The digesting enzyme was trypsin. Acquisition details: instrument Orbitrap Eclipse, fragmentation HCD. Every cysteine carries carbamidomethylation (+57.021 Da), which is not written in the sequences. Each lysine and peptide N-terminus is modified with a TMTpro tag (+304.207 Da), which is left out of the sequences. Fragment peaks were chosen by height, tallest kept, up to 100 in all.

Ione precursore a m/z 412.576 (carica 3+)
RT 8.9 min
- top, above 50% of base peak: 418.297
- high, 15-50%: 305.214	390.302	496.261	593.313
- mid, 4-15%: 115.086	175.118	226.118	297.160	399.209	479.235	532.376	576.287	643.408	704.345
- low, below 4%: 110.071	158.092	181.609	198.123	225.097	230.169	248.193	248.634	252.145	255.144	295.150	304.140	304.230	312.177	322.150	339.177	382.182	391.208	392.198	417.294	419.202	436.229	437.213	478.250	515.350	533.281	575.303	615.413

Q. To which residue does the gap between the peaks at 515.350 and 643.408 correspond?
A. The gap is 128.058, which matches glutamine (Q), residue mass 128.059.

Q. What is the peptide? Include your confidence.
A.
* LPQPPSHR [99%]

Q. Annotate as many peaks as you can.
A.
- 110.071: imm H
- 158.092: y1-17
- 175.118: y1
- 198.123: int. PQ-28
- 225.097: int. SH
- 226.118: int. PQ
- 248.634: y4^2
- 295.150: y2-17
- 297.160: y5^2
- 304.140: int. PSH-18
- 305.214: cleaved tag
- 312.177: y2
- 322.150: int. PSH
- 382.182: y3-17
- 390.302: a1
- 399.209: y3
- 418.297: b1
- 419.202: int. PPSH
- 478.250: y4-18
- 479.235: y4-17
- 496.261: y4
- 515.350: b2
- 575.303: y5-18
- 576.287: y5-17
- 593.313: y5
- 615.413: a3
- 643.408: b3
- 704.345: y6-17

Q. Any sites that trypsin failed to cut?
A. None were missed.

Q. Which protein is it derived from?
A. Cytoplasmic dynein 1 heavy chain 1 (DYNC1H1, Q14204), residues 3133 to 3140.